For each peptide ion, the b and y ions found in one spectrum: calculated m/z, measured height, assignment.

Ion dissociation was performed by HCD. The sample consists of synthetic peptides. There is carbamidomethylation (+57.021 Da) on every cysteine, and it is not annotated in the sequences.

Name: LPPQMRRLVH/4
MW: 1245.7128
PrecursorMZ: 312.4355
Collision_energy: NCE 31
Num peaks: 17
156.0768 41 y(1)
211.1441 2 b(2)
255.1452 4 y(2)
262.6688 5 y(4)(2+)
313.8484 1 y(7)(3+)
331.5323 2 b(8)(3+)
340.7194 1 y(5)(2+)
346.1993 39 y(8)(3+)
368.2292 1 y(3)
378.5502 5 y(9)(3+)
406.2396 5 y(6)(2+)
440.2527 1 b(7)(2+)
470.2689 18 y(7)(2+)
496.7947 1 b(8)(2+)
518.7953 100 y(8)(2+)
524.3303 1 y(4)
723.3970 1 b(6)

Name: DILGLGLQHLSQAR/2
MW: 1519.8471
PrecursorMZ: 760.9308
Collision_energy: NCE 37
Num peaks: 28
175.1190 30 y(1)
229.1183 77 b(2)
246.1561 11 y(2)
342.2024 20 b(3)
374.2146 11 y(3)
399.2238 52 b(4)
420.2278 4 y(7)(2+)
461.2467 54 y(4)
476.7698 6 y(8)(2+)
505.2805 26 y(9)(2+)
512.3079 3 b(5)
561.8226 14 y(10)(2+)
569.3293 9 b(6)
574.3271 46 b(11)(2+)
574.3307 46 y(5)
590.3333 30 y(11)(2+)
638.3564 5 b(12)(2+)
646.8753 24 y(12)(2+)
682.4134 3 b(7)
703.4174 3 y(13)(2+)
711.3896 74 y(6)
839.4482 56 y(7)
952.5323 24 y(8)
1009.5538 100 y(9)
1122.6378 20 y(10)
1179.6593 67 y(11)
1275.7056 2 b(12)
1292.7433 16 y(12)

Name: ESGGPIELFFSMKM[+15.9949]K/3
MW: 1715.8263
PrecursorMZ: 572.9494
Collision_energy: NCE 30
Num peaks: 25
147.1128 7 y(1)
217.0819 7 b(2)
294.1482 11 y(2)
320.6615 8 y(5)(2+)
394.1957 14 y(6)(2+)
422.2432 9 y(3)
467.7299 21 y(7)(2+)
524.2719 35 y(8)(2+)
541.2617 2 b(6)
553.2836 10 y(4)
588.7932 86 y(9)(2+)
640.3157 33 y(5)
645.3353 55 y(10)(2+)
670.3043 2 b(7)
693.8616 100 y(11)(2+)
722.3724 24 y(12)(2+)
750.8831 45 y(13)(2+)
783.3883 2 b(8)
787.3841 36 y(6)
794.3991 12 y(14)(2+)
930.4567 1 b(9)
934.4525 35 y(7)
1047.5366 15 y(8)
1176.5792 18 y(9)
1289.6632 2 y(10)

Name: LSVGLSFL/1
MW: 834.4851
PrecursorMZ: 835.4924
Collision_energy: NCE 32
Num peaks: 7
201.1234 32 b(2)
279.1703 57 y(2)
357.2133 100 b(4)
366.2024 24 y(3)
470.2973 20 b(5)
557.3293 16 b(6)
635.3763 12 y(6)

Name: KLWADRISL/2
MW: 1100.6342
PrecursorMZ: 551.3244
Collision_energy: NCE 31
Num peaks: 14
132.1019 2 y(1)
219.1339 2 y(2)
242.1863 9 b(2)
332.2180 1 y(3)
385.7190 2 b(6)(2+)
428.2656 4 b(3)
430.7349 1 y(7)(2+)
442.2610 1 b(7)(2+)
488.3191 8 y(4)
499.3027 1 b(4)
603.3461 7 y(5)
674.3832 29 y(6)
860.4625 100 y(7)
973.5466 43 y(8)

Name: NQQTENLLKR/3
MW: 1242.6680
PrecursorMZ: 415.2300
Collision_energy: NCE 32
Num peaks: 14
175.1190 97 y(1)
208.6526 8 y(3)(2+)
243.1088 19 b(2)
265.1947 10 y(4)(2+)
303.2139 67 y(2)
322.2161 26 y(5)(2+)
386.7374 23 y(6)(2+)
416.2980 100 y(3)
437.2613 56 y(7)(2+)
501.2906 4 y(8)(2+)
529.3820 42 y(4)
643.4250 54 y(5)
772.4676 27 y(6)
873.5153 18 y(7)

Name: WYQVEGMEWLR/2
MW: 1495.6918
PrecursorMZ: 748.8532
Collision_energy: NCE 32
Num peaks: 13
175.1190 34 y(1)
288.2030 13 y(2)
350.1499 35 b(2)
474.2823 22 y(3)
478.2085 30 b(3)
577.2769 5 b(4)
603.3250 18 y(4)
734.3654 10 y(5)
791.3868 76 y(6)
920.4294 100 y(7)
1019.4979 92 y(8)
1147.5564 88 y(9)
1310.6198 28 y(10)

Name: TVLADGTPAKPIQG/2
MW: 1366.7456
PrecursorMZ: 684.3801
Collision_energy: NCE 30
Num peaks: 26
201.1234 100 b(2)
204.0979 22 y(2)
314.2074 46 b(3)
317.1819 1 y(3)
355.7134 3 y(7)(2+)
385.2445 11 b(4)
406.2372 1 y(8)(2+)
414.2347 40 y(4)
500.2715 6 b(5)
526.2928 1 b(11)(2+)
542.3297 13 y(5)
557.2930 2 b(6)
584.3220 1 y(12)(2+)
613.3668 3 y(6)
646.8641 1 b(13)(2+)
658.3406 4 b(7)
710.4196 84 y(7)
811.4672 8 y(8)
826.4305 1 b(9)
868.4887 20 y(9)
954.5255 1 b(10)
983.5156 28 y(10)
1051.5782 1 b(11)
1054.5527 29 y(11)
1164.6624 4 b(12)
1167.6368 17 y(12)

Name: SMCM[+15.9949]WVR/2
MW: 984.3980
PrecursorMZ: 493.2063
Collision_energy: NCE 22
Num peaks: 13
175.1190 20 y(1)
219.0798 24 b(2)
274.1874 8 y(2)
379.1104 8 b(3)
384.1700 69 y(5)(2+)
449.6902 20 y(6)(2+)
460.2667 11 y(3)
526.1458 3 b(4)
607.3021 19 y(4)
712.2252 4 b(5)
767.3327 100 y(5)
811.2936 6 b(6)
898.3732 1 y(6)

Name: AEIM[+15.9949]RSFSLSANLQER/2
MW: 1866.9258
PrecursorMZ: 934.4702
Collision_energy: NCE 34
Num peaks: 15
175.1190 100 y(1)
201.0870 43 b(2)
304.1616 12 y(2)
314.1711 18 b(3)
432.2201 8 y(3)
545.3042 9 y(4)
659.3471 11 y(5)
704.3706 13 y(12)(2+)
730.3842 19 y(6)
817.4163 54 y(7)
834.4303 9 y(14)(2+)
930.5003 35 y(8)
1017.5323 38 y(9)
1164.6007 28 y(10)
1251.6328 74 y(11)

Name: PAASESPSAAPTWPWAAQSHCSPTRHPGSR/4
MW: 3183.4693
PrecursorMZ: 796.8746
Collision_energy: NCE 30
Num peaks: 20
169.0972 18 b(2)
175.1190 12 y(1)
240.1343 10 b(3)
327.1663 7 b(4)
416.2252 5 y(4)
543.2409 16 b(6)
644.6396 33 y(17)(3+)
689.8233 5 y(12)(2+)
706.6660 6 y(18)(3+)
727.3257 7 b(8)
789.3712 29 y(14)(2+)
824.8897 25 y(15)(2+)
869.4000 26 b(10)
881.4192 9 y(24)(3+)
917.9293 27 y(16)(2+)
966.4527 100 b(11)
966.4557 100 y(17)(2+)
1059.4954 16 y(18)(2+)
1067.5004 15 b(12)
1158.5457 21 y(20)(2+)

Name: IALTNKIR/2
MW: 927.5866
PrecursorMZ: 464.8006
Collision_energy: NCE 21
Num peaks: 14
175.1190 10 y(1)
185.1284 43 b(2)
288.2030 7 y(2)
298.2125 11 b(3)
316.1979 3 y(5)(2+)
372.7400 92 y(6)(2+)
399.2602 7 b(4)
408.2585 100 y(7)(2+)
416.2980 5 y(3)
530.3409 17 y(4)
631.3886 44 y(5)
744.4727 58 y(6)
754.4822 5 b(7)
815.5098 20 y(7)